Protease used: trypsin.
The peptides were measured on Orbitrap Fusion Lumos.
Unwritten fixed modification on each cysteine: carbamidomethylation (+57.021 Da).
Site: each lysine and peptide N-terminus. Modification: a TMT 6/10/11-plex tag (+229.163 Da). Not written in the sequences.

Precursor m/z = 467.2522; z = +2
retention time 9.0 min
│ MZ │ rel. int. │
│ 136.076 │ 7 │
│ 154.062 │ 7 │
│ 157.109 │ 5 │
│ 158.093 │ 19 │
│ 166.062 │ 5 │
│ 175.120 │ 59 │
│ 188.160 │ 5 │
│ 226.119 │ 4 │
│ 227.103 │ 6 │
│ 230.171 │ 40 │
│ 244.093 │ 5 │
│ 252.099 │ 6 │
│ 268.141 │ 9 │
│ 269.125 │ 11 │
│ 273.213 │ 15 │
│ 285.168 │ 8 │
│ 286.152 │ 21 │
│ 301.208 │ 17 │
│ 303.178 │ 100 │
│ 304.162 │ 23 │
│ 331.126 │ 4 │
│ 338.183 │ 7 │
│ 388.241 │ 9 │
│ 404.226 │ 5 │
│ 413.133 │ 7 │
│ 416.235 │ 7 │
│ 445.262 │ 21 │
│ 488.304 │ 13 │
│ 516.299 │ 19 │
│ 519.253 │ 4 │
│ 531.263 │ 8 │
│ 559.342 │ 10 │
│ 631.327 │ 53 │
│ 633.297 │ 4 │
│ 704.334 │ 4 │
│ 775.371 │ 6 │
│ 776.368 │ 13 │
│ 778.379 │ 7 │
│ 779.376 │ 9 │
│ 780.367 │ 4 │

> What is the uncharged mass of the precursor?
(m/z − 1.00728) × 2 = 932.490 Da.

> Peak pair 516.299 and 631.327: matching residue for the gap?
The gap comes to 115.028. The residue that fits is aspartate (D), residue mass 115.027.

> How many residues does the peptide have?
Number of residues: 7.

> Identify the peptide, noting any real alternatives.
ASGADQR (99%)

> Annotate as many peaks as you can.
y2	303.178
y1	175.120
b5	631.327
intact tag	230.171
y2-NH3	286.152
b3	445.262
b4	516.299
y1-NH3	158.093
b1	301.208
a1	273.213
a4	488.304
b2	388.241
y2-H2O	285.168
y1-H2O	157.109
internal DQ	244.093
internal SGAD	331.126
y6	633.297

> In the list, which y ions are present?
y1, y2 and y6.

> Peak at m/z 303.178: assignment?
The identity of the m/z 303.178 peak is y2: the last 2 residues (QR), charge 1+.

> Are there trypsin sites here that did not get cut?
Zero missed sites.